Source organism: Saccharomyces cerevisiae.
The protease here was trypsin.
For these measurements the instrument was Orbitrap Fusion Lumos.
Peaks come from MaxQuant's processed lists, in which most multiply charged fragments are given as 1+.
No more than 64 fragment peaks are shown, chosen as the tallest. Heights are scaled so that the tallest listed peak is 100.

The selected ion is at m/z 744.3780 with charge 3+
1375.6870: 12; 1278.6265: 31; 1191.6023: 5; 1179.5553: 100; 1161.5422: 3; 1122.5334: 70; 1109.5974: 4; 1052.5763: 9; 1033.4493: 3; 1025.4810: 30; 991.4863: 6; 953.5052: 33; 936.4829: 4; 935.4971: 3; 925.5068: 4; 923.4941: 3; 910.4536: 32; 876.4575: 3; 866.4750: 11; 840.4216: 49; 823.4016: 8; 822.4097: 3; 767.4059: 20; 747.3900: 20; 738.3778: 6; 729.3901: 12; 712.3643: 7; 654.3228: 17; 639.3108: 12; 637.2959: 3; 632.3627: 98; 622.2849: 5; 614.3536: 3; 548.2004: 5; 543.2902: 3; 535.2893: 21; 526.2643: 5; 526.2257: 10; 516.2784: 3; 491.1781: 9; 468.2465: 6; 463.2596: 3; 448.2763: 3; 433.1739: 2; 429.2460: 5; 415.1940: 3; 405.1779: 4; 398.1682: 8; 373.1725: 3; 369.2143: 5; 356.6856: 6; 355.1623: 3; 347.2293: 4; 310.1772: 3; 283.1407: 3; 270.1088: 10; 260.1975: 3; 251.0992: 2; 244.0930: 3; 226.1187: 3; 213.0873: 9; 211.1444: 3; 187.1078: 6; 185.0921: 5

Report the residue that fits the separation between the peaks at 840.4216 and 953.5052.
Observed 113.0836, residue mass 113.0841, matched to leucine or isoleucine (L/I).

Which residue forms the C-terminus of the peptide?
Residue: lysine (K).

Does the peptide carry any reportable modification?
No modification to report.

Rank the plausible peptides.
SVKPANDQLVGPDYDPSTSIK (secure, 99%)

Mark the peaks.
y_11 at 1179.5553, y_6 at 632.3627, y_10 at 1122.5334, b_8 at 840.4216, b_9 at 953.5052, y_8 at 910.4536, y_12 at 1278.6265, y_9 at 1025.4810, y_7 at 747.3900, int(PANDQL) at 639.3108, int(GPD) at 270.1088, int(PANDQ) at 526.2257, int(PDYD) at 491.1781, int(PD) at 213.0873, b_10 at 1052.5763, b_8-NH3 at 823.4016, int(PAND) at 398.1682, b_7 at 712.3643, precursor-H2O 3+ at 738.3778, b_7 2+ at 356.6856, b_2 at 187.1078, int(PS) at 185.0921, a_9 at 925.5068, y_3 at 347.2293, b_11 at 1109.5974, b_9-NH3 at 936.4829, y_4 at 448.2763, int(PAN) at 283.1407, y_6-H2O at 614.3536, b_9-H2O at 935.4971, y_2 at 260.1975, int(PSTS) at 373.1725, y_11-H2O at 1161.5422, int(DQ) at 244.0930, b_8-H2O at 822.4097, int(GPDY) at 433.1739

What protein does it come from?
Urea amidolyase (DUR1,2, P32528), residues 474 to 494.

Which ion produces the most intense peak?
Ion y_11 is the peak at m/z 1179.5553: the last 11 residues (GPDYDPSTSIK), charge 1+.

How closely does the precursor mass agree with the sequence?
The m/z calculates to 744.3779, so the error is +0.2 ppm.